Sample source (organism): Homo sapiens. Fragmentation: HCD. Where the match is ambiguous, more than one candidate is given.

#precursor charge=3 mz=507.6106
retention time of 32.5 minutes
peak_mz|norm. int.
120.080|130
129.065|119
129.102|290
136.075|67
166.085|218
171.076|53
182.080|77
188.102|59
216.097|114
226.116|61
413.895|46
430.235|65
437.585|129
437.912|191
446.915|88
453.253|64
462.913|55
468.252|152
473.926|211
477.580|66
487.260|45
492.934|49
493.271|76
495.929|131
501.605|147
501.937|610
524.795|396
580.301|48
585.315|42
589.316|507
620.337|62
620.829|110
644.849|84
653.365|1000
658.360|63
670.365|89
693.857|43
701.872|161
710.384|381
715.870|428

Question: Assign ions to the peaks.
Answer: 182.080 = y1; 468.252 = y7^2+; 524.795 = y8^2+; 589.316 = y9^2+; 653.365 = y10^2+; 710.384 = y11^2+; 473.926 = y11^3+; 216.097 = b2; 670.365 = b11^2+; 644.849 = y10-17^2+; 701.872 = y11-17^2+; 188.102 = a2; 501.605 = precursor-18^3+; 501.937 = precursor-17^3+; 136.075 = immonium Y

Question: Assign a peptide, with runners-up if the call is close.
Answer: TNKEIRDINRVY (very strong)